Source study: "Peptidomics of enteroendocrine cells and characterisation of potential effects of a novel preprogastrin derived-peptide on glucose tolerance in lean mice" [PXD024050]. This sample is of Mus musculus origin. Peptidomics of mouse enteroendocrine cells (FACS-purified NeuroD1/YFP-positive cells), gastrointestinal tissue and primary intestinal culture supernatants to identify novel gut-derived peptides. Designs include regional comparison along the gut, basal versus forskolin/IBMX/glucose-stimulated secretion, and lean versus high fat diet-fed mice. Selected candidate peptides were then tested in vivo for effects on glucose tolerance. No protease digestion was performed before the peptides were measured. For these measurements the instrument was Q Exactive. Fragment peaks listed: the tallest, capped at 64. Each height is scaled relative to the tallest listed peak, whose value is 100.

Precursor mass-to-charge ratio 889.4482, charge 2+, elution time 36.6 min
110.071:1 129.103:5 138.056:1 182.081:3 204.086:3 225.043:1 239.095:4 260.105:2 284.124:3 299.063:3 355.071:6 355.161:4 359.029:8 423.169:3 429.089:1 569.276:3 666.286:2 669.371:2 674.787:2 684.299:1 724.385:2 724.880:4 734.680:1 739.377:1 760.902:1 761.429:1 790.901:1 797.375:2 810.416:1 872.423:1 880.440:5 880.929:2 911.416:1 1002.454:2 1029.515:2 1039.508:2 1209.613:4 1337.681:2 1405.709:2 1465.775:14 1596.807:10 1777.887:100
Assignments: 1777.89 = precursor | 1465.78 = b14 | 1596.81 = b15 | 880.44 = precursor-H2O^2 | 355.16 = b4-H2O | 724.88 = b14-NH3^2 | 1209.61 = b12 | 423.17 = y3-H2O | 284.12 = b3-H2O | 569.28 = y4 | 182.08 = y1 | 880.93 = precursor-NH3^2 | 669.37 = b13^2 | 724.39 = b14-H2O^2 | 1039.51 = b10 | 1405.71 = y12 | 666.29 = b7-H2O | 797.38 = b8 | 110.07 = immonium H | 911.42 = b9 | 684.30 = b7 | 739.38 = y6
Plausible peptides:
1. [Acetyl]-ATSASSHLNKGIKQMY - confident
Calculated mass: 1776.8829 Da
Mass error: -0.6 ppm
Share of listed intensity explained: 78%
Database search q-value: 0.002
Protein: Glutamine synthetase (Glul, P15105)